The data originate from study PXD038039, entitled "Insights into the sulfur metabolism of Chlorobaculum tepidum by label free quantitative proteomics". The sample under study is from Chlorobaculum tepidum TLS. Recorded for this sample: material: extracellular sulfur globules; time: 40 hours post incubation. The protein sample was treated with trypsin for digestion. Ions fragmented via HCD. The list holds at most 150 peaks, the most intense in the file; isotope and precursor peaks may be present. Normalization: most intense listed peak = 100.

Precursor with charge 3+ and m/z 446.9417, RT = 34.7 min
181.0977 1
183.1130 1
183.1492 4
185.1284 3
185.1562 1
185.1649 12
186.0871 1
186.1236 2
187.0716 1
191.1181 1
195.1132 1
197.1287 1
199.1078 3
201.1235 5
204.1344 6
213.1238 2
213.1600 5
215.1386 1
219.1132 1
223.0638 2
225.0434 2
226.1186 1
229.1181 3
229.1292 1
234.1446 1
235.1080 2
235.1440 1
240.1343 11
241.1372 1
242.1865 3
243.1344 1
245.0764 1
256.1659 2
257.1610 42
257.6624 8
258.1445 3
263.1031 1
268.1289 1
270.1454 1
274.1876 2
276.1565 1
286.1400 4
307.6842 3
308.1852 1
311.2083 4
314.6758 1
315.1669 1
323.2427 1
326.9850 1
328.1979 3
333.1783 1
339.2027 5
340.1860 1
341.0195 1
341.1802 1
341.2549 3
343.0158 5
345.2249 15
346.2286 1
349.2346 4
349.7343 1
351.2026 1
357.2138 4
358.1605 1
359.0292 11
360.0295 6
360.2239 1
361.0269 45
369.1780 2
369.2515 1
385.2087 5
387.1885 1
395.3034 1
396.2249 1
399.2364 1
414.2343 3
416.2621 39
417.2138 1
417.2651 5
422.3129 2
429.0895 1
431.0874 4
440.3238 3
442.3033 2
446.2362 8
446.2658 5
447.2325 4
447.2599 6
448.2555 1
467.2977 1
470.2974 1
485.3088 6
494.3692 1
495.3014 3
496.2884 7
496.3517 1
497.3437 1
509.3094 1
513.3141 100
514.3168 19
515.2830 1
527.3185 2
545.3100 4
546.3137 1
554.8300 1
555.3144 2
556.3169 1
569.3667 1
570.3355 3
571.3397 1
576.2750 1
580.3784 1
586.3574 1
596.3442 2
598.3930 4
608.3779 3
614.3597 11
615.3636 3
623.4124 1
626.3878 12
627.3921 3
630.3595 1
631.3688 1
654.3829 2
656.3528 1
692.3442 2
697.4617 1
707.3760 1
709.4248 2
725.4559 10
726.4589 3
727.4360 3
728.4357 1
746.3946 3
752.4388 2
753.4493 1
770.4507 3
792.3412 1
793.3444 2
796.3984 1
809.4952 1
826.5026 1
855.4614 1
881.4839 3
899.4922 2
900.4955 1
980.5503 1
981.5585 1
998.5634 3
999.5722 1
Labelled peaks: [(274.1876, "y2"), (345.2249, "y3"), (416.2621, "y4"), (513.3141, "y5"), (257.1610, "y5^2"), (614.3597, "y6"), (307.6842, "y6^2"), (770.4507, "y8"), (899.4922, "y9"), (998.5634, "y10"), (213.1600, "b2"), (341.2549, "b3"), (440.3238, "b4"), (569.3667, "b5"), (626.3878, "b6"), (725.4559, "b7"), (826.5026, "b8"), (328.1979, "y3-NH3"), (399.2364, "y4-NH3"), (496.2884, "y5-NH3"), (752.4388, "y8-H2O"), (881.4839, "y9-H2O"), (980.5503, "y10-H2O"), (554.8300, "y11-H2O^2"), (555.3144, "y11-NH3^2"), (323.2427, "b3-H2O"), (422.3129, "b4-H2O"), (608.3779, "b6-H2O"), (185.1649, "a2"), (598.3930, "a6"), (697.4617, "a7"), (181.0977, "int(TP-H2O)"), (187.0716, "int(EG)"), (199.1078, "int(TP)"), (229.1181, "int(VE)"), (240.1343, "int(PAA)"), (242.1865, "int(LK)"), (258.1445, "int(GVT)"), (268.1289, "int(VEG-H2O)"), (270.1454, "int(TPA)"), (286.1400, "int(VEG)"), (339.2027, "int(PAAV)"), (341.1802, "int(TPAA)"), (357.2138, "int(KVE)"), (385.2087, "int(VEGV)"), (387.1885, "int(EGVT)"), (414.2343, "int(KVEG)"), (470.2974, "int(LKVE)"), (241.1372, "int(PAA)+i"), (257.6624, "y5^2+i"), (308.1852, "y6^2+i"), (346.2286, "y3+i"), (417.2651, "y4+i"), (514.3168, "y5+i"), (615.3636, "y6+i"), (627.3921, "b6+i"), (726.4589, "b7+i"), (900.4955, "y9+i"), (981.5585, "y10-H2O+i"), (999.5722, "y10+i")]
Potential peptides:
* VLKVEGVTPAAVR: 0.99
Chemical formula: C60H107N17O17; Share of listed intensity explained: 64%; Bonds covered: 10 of 12; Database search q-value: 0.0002; From protein: UPF0235 protein CT1832 (CT1832, Q8KBF5)
Probable second peptide in the scan: SIM(+15.99)PPFGK [z=2] - b2 201.1235, y2 204.1344, y3 351.2026, y4 448.2555, y5 545.3100, y6 692.3442